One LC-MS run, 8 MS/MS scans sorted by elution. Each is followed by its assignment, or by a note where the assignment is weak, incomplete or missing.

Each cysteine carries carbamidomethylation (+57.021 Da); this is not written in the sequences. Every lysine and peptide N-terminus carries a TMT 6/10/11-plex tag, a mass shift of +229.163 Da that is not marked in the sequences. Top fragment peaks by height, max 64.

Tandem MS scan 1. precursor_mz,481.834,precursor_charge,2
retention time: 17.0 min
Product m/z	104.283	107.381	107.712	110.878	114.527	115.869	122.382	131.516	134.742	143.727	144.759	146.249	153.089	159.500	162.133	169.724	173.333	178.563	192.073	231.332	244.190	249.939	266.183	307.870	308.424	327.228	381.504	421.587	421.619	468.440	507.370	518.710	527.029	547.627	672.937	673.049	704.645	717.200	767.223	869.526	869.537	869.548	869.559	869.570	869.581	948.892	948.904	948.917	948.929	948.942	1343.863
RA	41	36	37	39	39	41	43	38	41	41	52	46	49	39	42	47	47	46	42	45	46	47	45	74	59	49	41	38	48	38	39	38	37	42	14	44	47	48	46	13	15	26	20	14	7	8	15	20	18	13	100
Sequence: unassigned

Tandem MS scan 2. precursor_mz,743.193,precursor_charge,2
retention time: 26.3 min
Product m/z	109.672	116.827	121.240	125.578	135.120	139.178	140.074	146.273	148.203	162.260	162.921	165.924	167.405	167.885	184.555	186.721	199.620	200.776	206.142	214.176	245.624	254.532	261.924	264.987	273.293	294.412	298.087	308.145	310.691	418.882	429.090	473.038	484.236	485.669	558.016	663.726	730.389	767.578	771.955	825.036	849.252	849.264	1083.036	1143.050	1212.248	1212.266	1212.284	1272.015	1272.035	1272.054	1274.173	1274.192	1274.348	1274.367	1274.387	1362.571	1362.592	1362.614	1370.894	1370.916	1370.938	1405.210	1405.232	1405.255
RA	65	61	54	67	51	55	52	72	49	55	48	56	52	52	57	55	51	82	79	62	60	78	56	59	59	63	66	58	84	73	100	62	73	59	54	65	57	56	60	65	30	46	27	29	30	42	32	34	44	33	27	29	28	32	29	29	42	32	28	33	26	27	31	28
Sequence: no confident match

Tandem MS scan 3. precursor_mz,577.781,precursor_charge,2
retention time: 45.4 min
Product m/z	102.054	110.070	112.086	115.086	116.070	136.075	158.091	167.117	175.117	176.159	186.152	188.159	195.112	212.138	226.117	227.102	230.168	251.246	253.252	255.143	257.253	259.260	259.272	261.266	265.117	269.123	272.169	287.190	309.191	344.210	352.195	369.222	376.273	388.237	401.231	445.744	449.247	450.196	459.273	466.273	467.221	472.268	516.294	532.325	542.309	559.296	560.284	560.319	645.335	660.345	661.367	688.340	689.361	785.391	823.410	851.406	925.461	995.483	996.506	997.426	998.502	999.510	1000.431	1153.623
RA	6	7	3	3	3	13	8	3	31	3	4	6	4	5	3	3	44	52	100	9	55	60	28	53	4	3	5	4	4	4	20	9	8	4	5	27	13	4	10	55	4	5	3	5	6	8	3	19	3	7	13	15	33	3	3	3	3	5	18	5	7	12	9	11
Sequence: NGASEYER 0.90
Molecular formula: C45[13C]4H76N13[15N]O18 | Explained intensity: 18% | Cleavages seen: 7 of 7 | Order not shown by the fragments: none
Matched peaks:
mz,ion
102.054,immonium E
112.086,immonium R-NH3
136.075,immonium Y
158.091,y1-NH3
175.117,y1
230.168,whole tag
344.210,b1
401.231,b2
450.196,y3-NH3
467.221,y3
472.268,b3
559.296,b4
660.345,a5
688.340,b5
823.410,a6
851.406,b6
Likely interfering peptide: GTATEPPPR [z=2] - y2 272.169, y3 369.222, b2 388.237, b3 459.273, y4 466.273, b4 560.319, b5 689.361

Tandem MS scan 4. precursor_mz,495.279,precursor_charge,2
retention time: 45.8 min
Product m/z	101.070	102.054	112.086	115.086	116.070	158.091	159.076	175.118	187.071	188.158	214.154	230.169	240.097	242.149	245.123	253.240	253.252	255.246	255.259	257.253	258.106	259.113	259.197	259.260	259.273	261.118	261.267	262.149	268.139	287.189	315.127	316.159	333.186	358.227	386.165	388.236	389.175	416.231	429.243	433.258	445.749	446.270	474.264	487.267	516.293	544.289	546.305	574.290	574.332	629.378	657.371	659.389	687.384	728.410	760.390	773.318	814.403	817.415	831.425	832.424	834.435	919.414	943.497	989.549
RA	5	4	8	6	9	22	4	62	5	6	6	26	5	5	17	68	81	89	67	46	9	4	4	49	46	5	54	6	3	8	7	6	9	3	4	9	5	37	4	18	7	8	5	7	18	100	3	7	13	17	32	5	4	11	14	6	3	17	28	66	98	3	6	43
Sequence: GEQIASR 0.95
Molecular formula: C38[13C]4H73N12[15N]O14 | Explained intensity: 35% | Cleavages seen: 6 of 6 | Order not shown by the fragments: none
Matched peaks:
mz,ion
101.070,immonium Q
102.054,immonium E
112.086,immonium R-NH3
158.091,y1-NH3
175.118,y1
230.169,whole tag
245.123,y2-NH3
259.197,a1
262.149,y2
287.189,b1
316.159,y3-NH3
333.186,y3
388.236,a2
416.231,b2
429.243,y4-NH3
446.270,y4
516.293,a3
544.289,b3
574.332,y5
629.378,a4
657.371,b4
728.410,b5
989.549,prec

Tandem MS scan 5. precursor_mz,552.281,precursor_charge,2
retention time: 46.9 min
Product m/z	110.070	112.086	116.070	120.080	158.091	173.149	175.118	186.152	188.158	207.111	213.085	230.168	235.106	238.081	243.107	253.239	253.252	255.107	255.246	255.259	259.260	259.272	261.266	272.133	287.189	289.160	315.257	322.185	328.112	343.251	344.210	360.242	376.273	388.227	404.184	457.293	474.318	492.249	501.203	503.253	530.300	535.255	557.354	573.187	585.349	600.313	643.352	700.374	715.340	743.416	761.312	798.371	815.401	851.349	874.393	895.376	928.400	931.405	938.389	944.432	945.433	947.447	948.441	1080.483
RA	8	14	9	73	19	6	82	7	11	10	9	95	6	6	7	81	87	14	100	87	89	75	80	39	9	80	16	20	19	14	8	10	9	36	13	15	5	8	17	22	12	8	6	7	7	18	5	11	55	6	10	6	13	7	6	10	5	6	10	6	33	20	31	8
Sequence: LNQDDNR 0.85
Molecular formula: C41[13C]4H75N14[15N]O17 | Explained intensity: 28% | Cleavages seen: 6 of 6 | Order not shown by the fragments: none
Matched peaks:
mz,ion
112.086,immonium R-NH3
158.091,y1-NH3
175.118,y1
230.168,whole tag
272.133,y2-NH3
289.160,y2
315.257,a1
343.251,b1
404.184,y3
457.293,b2
501.203,y4-H2O
557.354,a3
585.349,b3
700.374,b4
761.312,y6
798.371,b5-NH3
815.401,b5

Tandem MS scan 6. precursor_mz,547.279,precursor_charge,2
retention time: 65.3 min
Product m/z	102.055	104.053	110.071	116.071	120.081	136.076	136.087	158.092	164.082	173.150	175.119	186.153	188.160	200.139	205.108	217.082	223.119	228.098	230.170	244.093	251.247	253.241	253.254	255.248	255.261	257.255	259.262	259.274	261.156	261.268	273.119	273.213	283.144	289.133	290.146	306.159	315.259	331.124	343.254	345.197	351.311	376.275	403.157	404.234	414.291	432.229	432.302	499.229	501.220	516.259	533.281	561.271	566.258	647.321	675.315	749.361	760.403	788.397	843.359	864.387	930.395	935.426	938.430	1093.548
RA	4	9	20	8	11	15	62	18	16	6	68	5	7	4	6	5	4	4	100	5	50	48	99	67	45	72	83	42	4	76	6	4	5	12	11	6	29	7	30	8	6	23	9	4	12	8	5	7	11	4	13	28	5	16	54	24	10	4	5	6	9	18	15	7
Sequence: DSENIMR 0.85
Molecular formula: C41[13C]4H77N12[15N]O16S | Explained intensity: 29% | Cleavages seen: 6 of 6 | Order not shown by the fragments: none
Matched peaks:
mz,ion
102.055,immonium E
104.053,immonium M
158.092,y1-NH3
175.119,y1
230.170,whole tag
289.133,y2-NH3
306.159,y2
345.197,b1
404.234,a2
432.229,b2
516.259,y4-NH3
533.281,y4
561.271,b3
647.321,a4
675.315,b4
749.361,y6
760.403,a5
788.397,b5
1093.548,prec

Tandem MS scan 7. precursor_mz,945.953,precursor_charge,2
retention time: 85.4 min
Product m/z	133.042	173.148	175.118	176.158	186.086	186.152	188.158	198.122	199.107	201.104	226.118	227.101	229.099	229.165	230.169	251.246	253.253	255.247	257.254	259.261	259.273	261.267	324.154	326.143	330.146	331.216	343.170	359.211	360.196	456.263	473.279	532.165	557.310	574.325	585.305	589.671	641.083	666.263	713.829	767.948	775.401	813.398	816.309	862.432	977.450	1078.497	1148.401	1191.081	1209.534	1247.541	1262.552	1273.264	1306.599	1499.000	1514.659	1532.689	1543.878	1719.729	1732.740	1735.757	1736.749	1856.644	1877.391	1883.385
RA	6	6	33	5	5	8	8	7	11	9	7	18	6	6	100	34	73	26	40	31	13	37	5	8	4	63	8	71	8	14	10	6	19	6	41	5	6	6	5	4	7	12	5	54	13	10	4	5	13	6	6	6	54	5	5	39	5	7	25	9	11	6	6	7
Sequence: EPEPMTDSSNTLGQR 0.99
Molecular formula: C74[13C]4H128N21[15N]O30S | Explained intensity: 58% | Cleavages seen: 12 of 14 | Order not shown by the fragments: S9-N10, G13-Q14
Matched peaks:
mz,ion
175.118,y1
186.086,internal GQ
199.107,internal PE-CO
201.104,internal PM-CO
227.101,internal PE
229.099,internal PM
230.169,whole tag
324.154,internal PEP
330.146,internal PMT
331.216,a1
343.170,y3-NH3
359.211,b1
360.196,y3
456.263,b2
473.279,y4
557.310,a3
574.325,y5
585.305,b3
775.401,y7
813.398,b5
862.432,y8
977.450,y9
1078.497,y10
1209.534,y11
1306.599,y12
1532.689,y14

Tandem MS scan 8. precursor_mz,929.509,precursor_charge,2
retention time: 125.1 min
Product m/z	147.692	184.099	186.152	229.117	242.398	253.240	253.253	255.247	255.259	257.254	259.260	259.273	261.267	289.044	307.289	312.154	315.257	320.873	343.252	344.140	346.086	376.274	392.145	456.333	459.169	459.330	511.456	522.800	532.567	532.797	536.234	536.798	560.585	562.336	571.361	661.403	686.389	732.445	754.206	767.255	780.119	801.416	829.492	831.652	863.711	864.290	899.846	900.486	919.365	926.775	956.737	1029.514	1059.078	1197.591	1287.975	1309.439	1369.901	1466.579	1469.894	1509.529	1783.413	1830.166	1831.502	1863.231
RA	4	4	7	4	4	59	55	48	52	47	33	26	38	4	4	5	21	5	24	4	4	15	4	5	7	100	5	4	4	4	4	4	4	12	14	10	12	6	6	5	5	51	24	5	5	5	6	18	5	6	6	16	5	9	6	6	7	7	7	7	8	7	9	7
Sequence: ILDDDVEPAVGEK 0.99
Molecular formula: C76[13C]8H138N16[15N]2O28 | Explained intensity: 26% | Cleavages seen: 11 of 12 | Order not shown by the fragments: G11-E12
Matched peaks:
mz,ion
315.257,a1
343.252,b1
346.086,internal DDD
376.274,y1
456.333,b2
459.169,internal LDDD
562.336,y3
571.361,b3
661.403,y4
686.389,b4
732.445,y5
801.416,b5
829.492,y6
900.486,b6
1029.514,b7

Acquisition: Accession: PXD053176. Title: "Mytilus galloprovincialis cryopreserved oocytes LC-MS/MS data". The sample material stems from Mytilus galloprovincialis. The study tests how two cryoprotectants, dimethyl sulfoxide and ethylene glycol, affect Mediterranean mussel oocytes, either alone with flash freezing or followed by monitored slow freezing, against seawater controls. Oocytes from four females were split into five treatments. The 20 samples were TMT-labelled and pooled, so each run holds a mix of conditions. Sample conditions: material: oocytes; multiplexed conditions: seawater control, DMSO 1.5 M, ethylene glycol 1.5 M, each cryoprotectant with flash freezing or monitored slow freezing; fraction: 1. For digestion, trypsin was used. These spectra were measured on LTQ Orbitrap Elite.